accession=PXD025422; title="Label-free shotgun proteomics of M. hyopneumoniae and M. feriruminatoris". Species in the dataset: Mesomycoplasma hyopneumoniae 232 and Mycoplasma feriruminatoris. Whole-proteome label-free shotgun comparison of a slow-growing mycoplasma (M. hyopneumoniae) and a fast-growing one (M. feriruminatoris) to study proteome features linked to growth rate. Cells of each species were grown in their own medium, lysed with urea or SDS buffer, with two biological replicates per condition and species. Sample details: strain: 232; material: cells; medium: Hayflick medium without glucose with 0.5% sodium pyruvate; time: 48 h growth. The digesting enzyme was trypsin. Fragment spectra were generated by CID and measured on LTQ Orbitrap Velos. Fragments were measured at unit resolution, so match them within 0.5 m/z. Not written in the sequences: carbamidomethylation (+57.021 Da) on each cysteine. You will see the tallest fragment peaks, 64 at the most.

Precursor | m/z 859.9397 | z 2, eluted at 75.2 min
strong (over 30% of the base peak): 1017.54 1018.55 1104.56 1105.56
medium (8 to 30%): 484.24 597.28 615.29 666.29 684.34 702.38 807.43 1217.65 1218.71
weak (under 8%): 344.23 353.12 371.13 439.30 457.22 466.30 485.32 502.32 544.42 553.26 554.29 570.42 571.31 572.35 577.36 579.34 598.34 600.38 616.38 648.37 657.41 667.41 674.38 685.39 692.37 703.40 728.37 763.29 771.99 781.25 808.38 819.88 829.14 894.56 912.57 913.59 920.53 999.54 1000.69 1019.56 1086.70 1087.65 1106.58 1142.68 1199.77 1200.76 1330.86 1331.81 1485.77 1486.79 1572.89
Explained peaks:
m/z 1017.54: y9
m/z 1104.56: y10
m/z 1018.55: y9+i
m/z 1105.56: y10+i
m/z 807.43: y7
m/z 684.34: b7-H2O
m/z 597.28: b6-H2O
m/z 1217.65: y11
m/z 484.24: b5-H2O
m/z 702.38: b7
m/z 615.29: b6
m/z 666.29: y12^2
m/z 1218.71: y11+i
m/z 912.57: b9
m/z 808.38: y7+i
m/z 502.32: b5
m/z 371.13: b4-H2O
m/z 577.36: y5
m/z 1086.70: y10-H2O
m/z 894.56: b9-H2O
m/z 1330.86: y12
m/z 703.40: b7+i
m/z 1485.77: b14
m/z 692.37: y6
m/z 616.38: b6+i
m/z 1199.77: y11-H2O
m/z 1331.81: y12+i
m/z 1087.65: y10-H2O+i
m/z 485.32: b5-H2O+i
m/z 1486.79: b14+i
m/z 913.59: b9+i
m/z 920.53: y8
m/z 1142.68: b11
m/z 1572.89: b15
Proposed sequence: SATELLSPIN[Deamidated]DTELSK
Posterior probability: 99%
Calculated monoisotopic mass: 1717.8622 Da
Mass error: +1.6 ppm
Share of listed intensity explained: 83%
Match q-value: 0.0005
Protein: P110 membrane protein (p110, Q600G1)
Order not fixed by the main ion series: S1-E4, T12-L14